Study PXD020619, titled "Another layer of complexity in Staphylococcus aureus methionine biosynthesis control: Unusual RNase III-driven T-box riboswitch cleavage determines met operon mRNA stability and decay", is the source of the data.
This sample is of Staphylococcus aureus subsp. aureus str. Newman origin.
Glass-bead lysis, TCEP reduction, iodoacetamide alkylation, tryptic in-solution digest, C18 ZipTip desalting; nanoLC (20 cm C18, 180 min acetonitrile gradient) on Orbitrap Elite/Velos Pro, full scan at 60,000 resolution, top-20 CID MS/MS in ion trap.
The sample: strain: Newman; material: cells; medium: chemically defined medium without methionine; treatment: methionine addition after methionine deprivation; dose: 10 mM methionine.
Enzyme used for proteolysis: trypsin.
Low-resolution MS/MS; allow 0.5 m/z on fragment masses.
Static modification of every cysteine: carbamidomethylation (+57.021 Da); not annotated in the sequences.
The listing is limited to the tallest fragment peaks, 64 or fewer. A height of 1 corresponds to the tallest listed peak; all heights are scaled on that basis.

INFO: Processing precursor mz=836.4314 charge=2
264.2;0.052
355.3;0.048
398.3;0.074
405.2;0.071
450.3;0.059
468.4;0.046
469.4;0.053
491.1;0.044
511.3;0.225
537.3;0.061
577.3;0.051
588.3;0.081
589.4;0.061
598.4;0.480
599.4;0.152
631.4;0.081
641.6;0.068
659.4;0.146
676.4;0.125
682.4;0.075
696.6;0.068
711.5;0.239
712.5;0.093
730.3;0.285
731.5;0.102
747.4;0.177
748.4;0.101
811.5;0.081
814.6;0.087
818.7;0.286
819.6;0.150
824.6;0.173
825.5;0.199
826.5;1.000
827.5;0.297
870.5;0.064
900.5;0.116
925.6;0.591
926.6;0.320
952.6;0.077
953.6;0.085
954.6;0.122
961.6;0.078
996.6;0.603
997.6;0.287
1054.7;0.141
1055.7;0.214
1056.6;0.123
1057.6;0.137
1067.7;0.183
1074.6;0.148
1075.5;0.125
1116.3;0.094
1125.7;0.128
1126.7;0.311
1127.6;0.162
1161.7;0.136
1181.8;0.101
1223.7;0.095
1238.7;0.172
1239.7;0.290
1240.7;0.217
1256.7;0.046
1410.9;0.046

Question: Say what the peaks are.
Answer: 398.3 = y_3 +NVR[+10.0083]; 511.3 = y_4 +L; 598.4 = y_5 +S; 711.5 = y_6 +L; 826.5 = y_7 +D; 925.6 = y_8 +V; 996.6 = y_9 +A; 1067.7 = y_10 +A; 1181.8 = y_11 +N; 676.4 = b_6; 747.4 = b_7 +A; 961.6 = b_9 +VD; 1074.6 = b_10 +L; 1161.7 = b_11 +S; 588.3 = b_5-17; 659.4 = b_6-17; 730.3 = b_7-17; 1057.6 = b_10-17; 1256.7 = b_12-18; 577.3 = a_5; 599.4 = y_5 isotope; 712.5 = y_6 isotope; 731.5 = b_7-17 isotope; 748.4 = b_7 isotope; 926.6 = y_8 isotope; 997.6 = y_9 isotope; 1075.5 = b_10 isotope

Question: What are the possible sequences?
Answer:
- VDFENAAVDLSLNVR[+10.0083] | high

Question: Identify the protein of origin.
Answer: 6-phosphogluconate dehydrogenase, decarboxylating (NWMN_2201, A0A0H3KID5), residues 143 to 157.